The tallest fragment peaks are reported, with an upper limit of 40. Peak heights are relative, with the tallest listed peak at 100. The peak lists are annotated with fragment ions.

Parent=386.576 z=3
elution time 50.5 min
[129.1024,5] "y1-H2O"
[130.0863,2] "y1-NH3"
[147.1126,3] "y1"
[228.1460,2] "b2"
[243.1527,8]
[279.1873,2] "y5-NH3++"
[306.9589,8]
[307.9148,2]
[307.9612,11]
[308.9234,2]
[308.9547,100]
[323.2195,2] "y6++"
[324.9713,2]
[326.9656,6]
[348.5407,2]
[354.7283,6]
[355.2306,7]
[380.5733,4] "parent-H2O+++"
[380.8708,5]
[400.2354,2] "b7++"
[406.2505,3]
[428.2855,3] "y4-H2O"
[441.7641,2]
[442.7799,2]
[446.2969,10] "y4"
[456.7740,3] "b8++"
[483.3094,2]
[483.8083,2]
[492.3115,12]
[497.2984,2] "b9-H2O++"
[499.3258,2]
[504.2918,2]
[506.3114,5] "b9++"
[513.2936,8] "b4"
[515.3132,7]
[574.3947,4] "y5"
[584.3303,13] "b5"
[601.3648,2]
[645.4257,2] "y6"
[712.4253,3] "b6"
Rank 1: ARWVAKSLVK (99%)
Monoisotopic mass: 1156.7081 Da | Intensity explained: 28% | Bond coverage: 7 of 9 | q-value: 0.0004 | Stretches of unproven order: A1-R2, W3-V4

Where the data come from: The origin of the sample is Homo sapiens. Experimental condition: material: peripheral blood mononuclear cells; clinical group: acute myeloid leukemia; extract: HLA-bound peptides (immunoprecipitation). Prep note: protease digestion skipped. Fragmentation was carried out by CID.